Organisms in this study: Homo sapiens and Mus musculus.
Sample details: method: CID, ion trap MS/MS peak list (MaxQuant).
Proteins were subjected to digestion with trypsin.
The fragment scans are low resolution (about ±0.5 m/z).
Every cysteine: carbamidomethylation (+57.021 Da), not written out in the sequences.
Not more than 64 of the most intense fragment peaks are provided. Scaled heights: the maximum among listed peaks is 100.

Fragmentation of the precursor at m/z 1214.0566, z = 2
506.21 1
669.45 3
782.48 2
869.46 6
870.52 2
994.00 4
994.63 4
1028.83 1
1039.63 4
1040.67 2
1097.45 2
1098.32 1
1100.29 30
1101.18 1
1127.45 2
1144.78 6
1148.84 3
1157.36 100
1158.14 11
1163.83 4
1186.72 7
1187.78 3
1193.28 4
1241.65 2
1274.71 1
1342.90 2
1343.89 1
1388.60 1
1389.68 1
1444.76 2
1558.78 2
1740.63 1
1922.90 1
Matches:
#1 [+43.0058]-ANPDPNCCLGVFGLSLYTTER (confidence 85%)
PTMs: carbamylation on the N-terminus; Molecular formula: C103H159N29O35S2; Theoretical neutral mass: 2426.0995 Da; Precursor error: -0.3 ppm; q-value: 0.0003; Source protein: Transformer-2 protein homolog beta (TRA2B, P62995); Taxon: Homo sapiens
Annotation:
669.45  y5
782.48  y6
869.46  y7
870.52  y7 M+1
994.00  y17²⁺
1039.63  y9
1040.67  y9 M+1
1100.29  y19²⁺
1157.36  y20²⁺
1186.72  y10
1187.78  y10 M+1
1241.65  b11
1342.90  y12
1343.89  y12 M+1
1388.60  b12
1389.68  b12 M+1
1558.78  b14